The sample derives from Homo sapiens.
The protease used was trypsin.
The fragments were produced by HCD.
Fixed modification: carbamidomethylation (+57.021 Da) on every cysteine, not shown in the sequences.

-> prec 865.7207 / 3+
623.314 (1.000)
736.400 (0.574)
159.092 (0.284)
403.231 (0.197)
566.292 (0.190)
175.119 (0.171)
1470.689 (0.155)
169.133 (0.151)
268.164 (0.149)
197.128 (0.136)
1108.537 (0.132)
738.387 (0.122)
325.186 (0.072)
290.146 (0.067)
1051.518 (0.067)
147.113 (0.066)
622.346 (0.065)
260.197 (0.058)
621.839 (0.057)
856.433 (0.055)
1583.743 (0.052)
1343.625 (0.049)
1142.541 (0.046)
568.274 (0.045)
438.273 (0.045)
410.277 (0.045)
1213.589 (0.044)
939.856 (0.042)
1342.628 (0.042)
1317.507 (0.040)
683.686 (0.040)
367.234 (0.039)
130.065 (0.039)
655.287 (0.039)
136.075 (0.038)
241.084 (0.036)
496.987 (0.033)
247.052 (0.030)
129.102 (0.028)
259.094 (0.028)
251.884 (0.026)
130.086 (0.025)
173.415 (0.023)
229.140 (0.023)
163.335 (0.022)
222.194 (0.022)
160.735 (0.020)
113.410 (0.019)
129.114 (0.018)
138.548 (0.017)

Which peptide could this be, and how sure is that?
GLPVAGGGESSESEDDGWEIGYLDR
Assignment confidence: almost certain, 99%
Alternative assignments: none close

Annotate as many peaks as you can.
  623.31 y5
  736.40 y6
  159.09 imm W
  403.23 y3
  566.29 y4
  175.12 y1
  169.13 int PV-CO
  268.16 b3
  197.13 int PV
  1108.54 y9
  738.39 b9
  325.19 int PVAG
  290.15 y2
  1051.52 y8
  438.27 b5
  410.28 a5
  367.23 b4
  136.08 imm Y
  129.11 imm R

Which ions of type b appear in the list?
b3, b4, b5 and b9.

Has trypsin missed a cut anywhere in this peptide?
No missed cleavages.

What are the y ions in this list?
y1, y2, y3, y4, y5, y6, y8 and y9.

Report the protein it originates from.
Ankyrin repeat, SAM and basic leucine zipper domain-containing protein 1 (ASZ1, Q8WWH4), residues 8 to 32.